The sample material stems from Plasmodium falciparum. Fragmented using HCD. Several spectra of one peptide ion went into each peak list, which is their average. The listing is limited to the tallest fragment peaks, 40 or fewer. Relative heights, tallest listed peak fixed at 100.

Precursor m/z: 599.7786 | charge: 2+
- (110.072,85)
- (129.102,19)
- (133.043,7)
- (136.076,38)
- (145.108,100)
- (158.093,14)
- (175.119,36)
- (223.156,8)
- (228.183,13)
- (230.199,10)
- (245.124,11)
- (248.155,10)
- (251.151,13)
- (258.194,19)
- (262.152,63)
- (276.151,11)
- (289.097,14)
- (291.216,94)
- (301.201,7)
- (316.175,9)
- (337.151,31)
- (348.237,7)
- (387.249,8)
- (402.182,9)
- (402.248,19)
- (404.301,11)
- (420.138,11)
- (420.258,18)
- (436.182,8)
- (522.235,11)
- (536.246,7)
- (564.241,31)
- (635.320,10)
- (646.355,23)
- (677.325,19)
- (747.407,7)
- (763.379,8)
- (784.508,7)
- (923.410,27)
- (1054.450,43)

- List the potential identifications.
  [iTRAQ4plex]-MC[Carbamidomethyl]QIMESR
Est. probability: 0.99

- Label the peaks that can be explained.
  175.119 → y1
262.152 → y2
522.235 → y4
635.320 → y5
763.379 → y6
923.410 → y7
276.151 → b1
436.182 → b2
564.241 → b3
677.325 → b4
158.093 → y1-NH3
245.124 → y2-NH3
248.155 → a1
536.246 → a3
402.182 → int(C[Carbamidomethyl]QI)
133.043 → C(cam) immonium
145.108 → whole tag